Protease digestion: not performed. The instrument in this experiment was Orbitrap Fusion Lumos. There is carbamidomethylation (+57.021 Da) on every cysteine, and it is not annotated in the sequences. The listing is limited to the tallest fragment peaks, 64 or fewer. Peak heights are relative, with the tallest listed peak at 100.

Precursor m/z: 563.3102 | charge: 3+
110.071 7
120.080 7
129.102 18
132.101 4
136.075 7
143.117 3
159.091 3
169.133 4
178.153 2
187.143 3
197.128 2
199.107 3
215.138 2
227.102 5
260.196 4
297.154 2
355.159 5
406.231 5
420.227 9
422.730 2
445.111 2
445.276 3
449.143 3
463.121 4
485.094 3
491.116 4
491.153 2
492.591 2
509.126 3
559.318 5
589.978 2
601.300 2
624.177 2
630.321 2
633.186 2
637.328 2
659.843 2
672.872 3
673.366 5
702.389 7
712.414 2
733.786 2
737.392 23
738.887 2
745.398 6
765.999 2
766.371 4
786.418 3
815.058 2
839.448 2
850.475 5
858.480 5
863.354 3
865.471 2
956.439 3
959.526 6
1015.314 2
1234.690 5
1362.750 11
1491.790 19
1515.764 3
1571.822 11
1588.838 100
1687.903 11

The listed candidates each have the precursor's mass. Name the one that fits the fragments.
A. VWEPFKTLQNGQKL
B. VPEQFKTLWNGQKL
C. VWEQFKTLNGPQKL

Option B.

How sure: secure
Fragment matches:
mz,ion
1588.838,y13
737.392,y12-H2O++
1491.790,y12
1571.822,y13-NH3
1362.750,y11
1687.903,precursor
120.080,imm. F
745.398,y6
959.526,y8
1234.690,y10
673.366,y11-NH3++
858.480,y7
227.102,int. PE
559.318,y5
355.159,int. PEQ
132.101,y1
260.196,y2
169.133,a2
159.091,imm. W
786.418,y13-NH3++
187.143,int. TL-CO
445.276,y4
672.872,y11-H2O++
199.107,int. PE-CO
197.128,b2
630.321,int. PEQFK
215.138,int. TL
601.300,b5